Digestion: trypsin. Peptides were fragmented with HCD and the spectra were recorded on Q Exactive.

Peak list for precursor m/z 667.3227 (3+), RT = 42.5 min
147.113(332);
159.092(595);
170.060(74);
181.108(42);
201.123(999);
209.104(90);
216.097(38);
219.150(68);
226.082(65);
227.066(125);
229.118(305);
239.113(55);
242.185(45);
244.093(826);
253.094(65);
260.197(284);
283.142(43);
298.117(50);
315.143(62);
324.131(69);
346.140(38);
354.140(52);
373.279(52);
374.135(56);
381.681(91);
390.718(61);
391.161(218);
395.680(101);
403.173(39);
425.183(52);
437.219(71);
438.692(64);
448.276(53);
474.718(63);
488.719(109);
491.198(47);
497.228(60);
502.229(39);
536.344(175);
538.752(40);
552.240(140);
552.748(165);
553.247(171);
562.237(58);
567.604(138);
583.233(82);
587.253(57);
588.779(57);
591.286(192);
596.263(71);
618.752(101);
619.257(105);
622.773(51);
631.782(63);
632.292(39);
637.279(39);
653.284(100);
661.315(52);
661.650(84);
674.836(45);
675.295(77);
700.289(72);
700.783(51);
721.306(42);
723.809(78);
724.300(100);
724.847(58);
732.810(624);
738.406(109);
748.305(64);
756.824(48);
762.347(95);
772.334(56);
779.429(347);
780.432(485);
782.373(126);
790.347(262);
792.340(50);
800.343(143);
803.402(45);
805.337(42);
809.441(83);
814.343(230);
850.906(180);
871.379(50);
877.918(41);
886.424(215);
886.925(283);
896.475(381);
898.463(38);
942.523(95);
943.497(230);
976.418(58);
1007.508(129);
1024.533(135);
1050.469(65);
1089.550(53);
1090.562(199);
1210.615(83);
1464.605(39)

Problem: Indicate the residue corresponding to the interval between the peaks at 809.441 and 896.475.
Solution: Spacing 87.034 -> serine (S), residue mass 87.032.

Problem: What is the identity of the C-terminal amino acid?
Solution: That is lysine (K).

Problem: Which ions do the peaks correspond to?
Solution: 147.113 = y1; 260.197 = y2; 373.279 = y3; 536.344 = y4; 738.406 = y6; 809.441 = y7; 896.475 = y8; 1024.533 = y9; 1210.615 = y10; 782.373 = y13++; 850.906 = y14++; 567.604 = y14+++; 886.424 = y15++; 591.286 = y15+++; 229.118 = b2; 437.219 = b4; 552.240 = b5; 653.284 = b6; 790.347 = b7; 395.680 = b7++; 976.418 = b8; 488.719 = b8++; 552.748 = b9++; 596.263 = b10++; 631.782 = b11++; 675.295 = b12++; 1464.605 = b13; 732.810 = b13++; 814.343 = b14++; 242.185 = y2-H2O; 1007.508 = y9-NH3; 877.918 = y15-NH3++; 772.334 = b7-H2O; 587.253 = b10-H2O++; 622.773 = b11-H2O++; 723.809 = b13-H2O++; 724.300 = b13-NH3++; 805.337 = b14-H2O++; 201.123 = a2; 661.315 = p-H2O+++; 661.650 = p-NH3+++; 181.108 = internal AH-CO; 209.104 = internal AH; 216.097 = internal QS; 239.113 = internal TH; 253.094 = internal HD; 315.143 = internal WQ; 324.131 = internal AHD; 354.140 = internal HDT; 491.198 = internal HDTH; 159.092 = W immonium; 553.247 = b9++ isotope; 886.925 = y15++ isotope

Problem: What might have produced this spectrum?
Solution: DIAHDTHWQSASDYLIK
Probability: 99%
Competing matches: none found